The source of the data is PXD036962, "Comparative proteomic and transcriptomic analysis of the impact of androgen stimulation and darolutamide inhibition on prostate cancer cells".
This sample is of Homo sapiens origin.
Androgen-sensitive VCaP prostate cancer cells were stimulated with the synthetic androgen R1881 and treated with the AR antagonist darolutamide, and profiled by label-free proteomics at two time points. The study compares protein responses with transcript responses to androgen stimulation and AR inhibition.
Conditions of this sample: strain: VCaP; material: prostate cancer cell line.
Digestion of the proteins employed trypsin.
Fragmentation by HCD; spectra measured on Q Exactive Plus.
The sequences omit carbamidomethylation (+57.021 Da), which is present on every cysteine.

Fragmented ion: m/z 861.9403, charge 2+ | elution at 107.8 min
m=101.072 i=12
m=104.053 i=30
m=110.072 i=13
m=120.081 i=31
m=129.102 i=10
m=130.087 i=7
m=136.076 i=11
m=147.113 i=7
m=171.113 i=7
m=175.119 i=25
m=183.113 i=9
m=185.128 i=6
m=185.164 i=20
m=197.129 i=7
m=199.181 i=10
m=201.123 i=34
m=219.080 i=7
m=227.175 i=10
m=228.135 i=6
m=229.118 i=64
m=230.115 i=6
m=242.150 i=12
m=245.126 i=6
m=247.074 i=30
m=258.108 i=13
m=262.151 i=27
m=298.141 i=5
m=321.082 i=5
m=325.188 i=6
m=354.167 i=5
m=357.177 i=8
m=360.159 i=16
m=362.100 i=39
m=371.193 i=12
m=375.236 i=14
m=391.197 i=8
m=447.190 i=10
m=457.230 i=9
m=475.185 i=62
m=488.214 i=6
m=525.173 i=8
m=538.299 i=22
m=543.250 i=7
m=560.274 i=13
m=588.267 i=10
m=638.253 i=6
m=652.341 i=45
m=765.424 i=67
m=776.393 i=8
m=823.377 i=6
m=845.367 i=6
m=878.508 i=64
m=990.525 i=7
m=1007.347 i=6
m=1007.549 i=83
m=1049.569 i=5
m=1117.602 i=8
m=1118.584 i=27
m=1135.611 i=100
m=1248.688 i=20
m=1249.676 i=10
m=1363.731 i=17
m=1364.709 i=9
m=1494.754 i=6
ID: LDMDIQEILNYISR
ID confidence: almost certain, 99%
Error: +0.1 ppm
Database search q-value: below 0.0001
Observed mass: 1721.866 Da
Ions assigned:
  101.072 imm. Q
  104.053 imm. M
  136.076 imm. Y
  175.119 y1+
  199.181 internal-IL-CO
  201.123 a2+
  219.080 internal-DM-CO
  227.175 internal-IL
  228.135 internal-LN
  229.118 b2+
  230.115 internal-QE-CO
  242.150 internal-IQ
  245.126 y2-NH3+
  247.074 internal-DM
  258.108 internal-QE
  262.151 y2+
  357.177 internal-DIQ
  360.159 b3+
  362.100 internal-DMD
  371.193 internal-IQE
  375.236 y3+
  391.197 internal-LNY
  447.190 a4+
  475.185 b4+
  488.214 internal-MDIQ
  538.299 y4+
  560.274 a5+
  588.267 b5+
  652.341 y5+
  765.424 y6+
  845.367 b7+
  878.508 y7+
  990.525 y8-NH3+
  1007.549 y8+
  1117.602 y9-H2O+
  1118.584 y9-NH3+
  1135.611 y9+
  1248.688 y10+
  1363.731 y11+
  1494.754 y12+